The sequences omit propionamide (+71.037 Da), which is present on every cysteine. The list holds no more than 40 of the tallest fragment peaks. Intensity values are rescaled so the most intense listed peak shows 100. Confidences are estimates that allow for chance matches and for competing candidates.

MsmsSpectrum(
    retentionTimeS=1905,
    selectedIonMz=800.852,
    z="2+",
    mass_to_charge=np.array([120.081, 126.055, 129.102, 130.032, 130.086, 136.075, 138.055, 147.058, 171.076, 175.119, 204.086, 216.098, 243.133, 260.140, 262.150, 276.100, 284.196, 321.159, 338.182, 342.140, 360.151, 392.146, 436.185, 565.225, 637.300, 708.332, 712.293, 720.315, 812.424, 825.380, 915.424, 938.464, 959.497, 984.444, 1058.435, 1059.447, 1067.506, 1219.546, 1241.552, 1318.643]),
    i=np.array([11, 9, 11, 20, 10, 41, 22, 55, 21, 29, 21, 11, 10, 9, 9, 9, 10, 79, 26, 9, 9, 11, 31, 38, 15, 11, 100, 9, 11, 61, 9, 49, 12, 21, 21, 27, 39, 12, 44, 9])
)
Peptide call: GSNTCELIFEDCK
Conf.: confident
Molecular formula: C66H105N17O25S2
Explained intensity: 56%
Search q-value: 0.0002
Organism: Homo sapiens
Measured neutral mass: 1599.689 Da
Residues the ladder does not order: G1-T4, C12-K13
What each peak is: imm. F at 120.081 | y1-H2O at 129.102 | y1-NH3 at 130.086 | int NT at 216.098 | int EL at 243.133 | int TC at 276.100 | y2 at 321.159 | b4-H2O at 342.140 | b4 at 360.151 | int FED at 392.146 | y3 at 436.185 | y4 at 565.225 | y5 at 712.293 | y11-NH3²⁺ at 720.315 | y6 at 825.380 | y7 at 938.464 | y8 at 1067.506 | y9 at 1241.552

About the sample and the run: Sample species: Homo sapiens. Sample conditions: material: brain tissue, Brodmann area 39; extract: sarkosyl-insoluble fraction; clinical group: progressive supranuclear palsy. Digestion: trypsin. The instrument in this experiment was Q Exactive HF; ions were fragmented by HCD.